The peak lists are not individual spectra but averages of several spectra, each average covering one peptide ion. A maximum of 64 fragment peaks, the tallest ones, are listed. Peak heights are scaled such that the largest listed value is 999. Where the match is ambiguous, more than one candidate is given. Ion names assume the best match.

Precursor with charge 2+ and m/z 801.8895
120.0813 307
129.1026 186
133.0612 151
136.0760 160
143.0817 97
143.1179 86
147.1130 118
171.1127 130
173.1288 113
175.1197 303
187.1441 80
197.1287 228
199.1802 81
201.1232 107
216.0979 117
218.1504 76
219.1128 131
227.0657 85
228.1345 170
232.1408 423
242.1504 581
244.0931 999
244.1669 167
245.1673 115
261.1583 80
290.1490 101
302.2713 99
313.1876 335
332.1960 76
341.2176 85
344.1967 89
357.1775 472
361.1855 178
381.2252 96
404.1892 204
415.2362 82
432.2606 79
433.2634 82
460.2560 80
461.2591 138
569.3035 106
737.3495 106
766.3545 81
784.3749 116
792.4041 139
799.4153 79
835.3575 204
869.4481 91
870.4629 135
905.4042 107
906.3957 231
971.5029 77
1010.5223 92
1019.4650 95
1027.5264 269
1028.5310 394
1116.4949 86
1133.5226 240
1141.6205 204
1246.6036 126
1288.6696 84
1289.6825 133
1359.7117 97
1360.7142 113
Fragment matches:
175.1197: y1
232.1408: y2
404.1892: y4
835.3575: y8
906.3957: y9
1019.4650: y10
1133.5226: y11
1246.6036: y12
244.0931: b2
357.1775: b3
1116.4949: y11-NH3
227.0657: b2-NH3
216.0979: a2
341.2176: int LLN
Best candidate: DQLLNLANTTDGN(deam)GR - near certain, 99%
Mods: deamidation on N13
Calculated mass: 1601.7645 Da
Intensity explained: 34%
From protein: Flagellar hook-associated protein 3 (flgL, P29744)
Protein positions: 119-133

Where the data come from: Sample species: Escherichia coli. Peptide fragmentation: HCD.